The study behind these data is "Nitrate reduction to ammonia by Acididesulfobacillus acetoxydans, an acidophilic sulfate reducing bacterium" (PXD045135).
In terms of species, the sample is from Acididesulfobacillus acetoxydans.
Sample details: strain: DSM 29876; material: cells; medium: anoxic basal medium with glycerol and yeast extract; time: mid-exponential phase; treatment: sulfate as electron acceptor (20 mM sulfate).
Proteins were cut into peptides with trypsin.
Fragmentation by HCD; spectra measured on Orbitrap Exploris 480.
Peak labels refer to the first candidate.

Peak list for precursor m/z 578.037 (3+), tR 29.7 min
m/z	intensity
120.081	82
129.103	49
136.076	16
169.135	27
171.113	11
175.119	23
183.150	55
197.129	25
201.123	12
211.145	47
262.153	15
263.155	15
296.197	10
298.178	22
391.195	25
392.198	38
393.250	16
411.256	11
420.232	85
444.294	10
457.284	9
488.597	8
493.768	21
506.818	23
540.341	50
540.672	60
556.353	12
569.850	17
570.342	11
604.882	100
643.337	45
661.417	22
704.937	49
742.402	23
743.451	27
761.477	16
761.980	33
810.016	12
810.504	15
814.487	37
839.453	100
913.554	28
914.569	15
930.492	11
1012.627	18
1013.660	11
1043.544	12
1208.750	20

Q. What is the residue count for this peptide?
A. 17 residues in total.

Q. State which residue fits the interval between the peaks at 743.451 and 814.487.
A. Difference 71.036, in line with alanine (A) (residue mass 71.037).

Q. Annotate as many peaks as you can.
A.
175.119 y1
444.294 y4
743.451 y7
814.487 y8
913.554 y9
457.284 y9(2+)
1012.627 y10
506.818 y10(2+)
556.353 y11(2+)
1208.750 y12
604.882 y12(2+)
661.417 y13(2+)
704.937 y14(2+)
761.477 y15(2+)
810.016 y16(2+)
540.341 y16(3+)
211.145 b2
411.256 b4
393.250 b4-H2O
183.150 a2
296.197 internal-PVV
298.178 internal-PLS
540.672 y16(3+) 13C

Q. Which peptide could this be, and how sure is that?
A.
* LPLSLPVVVAGNKVVAR (confidence 0.99)
Likely interfering peptide: IGFPVGWQPR (2+), giving b2 171.113, y5 643.337, y6 742.402, y7 839.453, y9 1043.544